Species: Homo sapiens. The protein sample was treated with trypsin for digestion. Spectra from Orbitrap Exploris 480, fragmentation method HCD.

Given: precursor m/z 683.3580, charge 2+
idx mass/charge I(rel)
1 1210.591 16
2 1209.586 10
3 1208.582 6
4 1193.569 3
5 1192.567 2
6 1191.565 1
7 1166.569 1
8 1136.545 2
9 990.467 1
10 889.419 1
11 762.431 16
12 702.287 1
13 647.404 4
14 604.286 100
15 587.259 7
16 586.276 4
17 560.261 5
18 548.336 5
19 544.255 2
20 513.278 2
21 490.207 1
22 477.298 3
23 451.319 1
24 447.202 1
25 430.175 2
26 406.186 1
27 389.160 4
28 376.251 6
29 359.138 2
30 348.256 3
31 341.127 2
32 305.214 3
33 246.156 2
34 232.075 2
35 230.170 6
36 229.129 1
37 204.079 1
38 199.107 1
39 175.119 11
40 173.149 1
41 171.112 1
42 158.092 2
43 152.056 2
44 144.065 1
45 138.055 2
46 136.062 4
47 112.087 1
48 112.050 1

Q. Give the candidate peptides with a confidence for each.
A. [+304.2071]-ATAVDPTC[+57.0215]AR
Est. probability: 99%

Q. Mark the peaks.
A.
604.29 y5
762.43 b5
175.12 y1
587.26 y5-NH3
376.25 b1
548.34 b3
586.28 y5-H2O
389.16 y3-NH3
647.40 b4
348.26 a1
477.30 b2
305.21 cleaved tag
158.09 y1-NH3
246.16 y2
359.14 internal PTC[+57.0215]
430.18 internal PTC[+57.0215]A
341.13 internal PTC[+57.0215]-H2O
232.08 internal C[+57.0215]A
112.09 imm(R-NH3)
490.21 y4-NH3
702.29 y6-NH3
171.11 internal AV
990.47 y9
229.13 y2-NH3
199.11 internal PT
406.19 y3
204.08 internal C[+57.0215]A-CO
889.42 y8

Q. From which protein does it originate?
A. Polyisoprenoid diphosphate/phosphate phosphohydrolase PLPP6 (PLPP6, Q8IY26), residues 48 to 57.

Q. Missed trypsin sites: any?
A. No.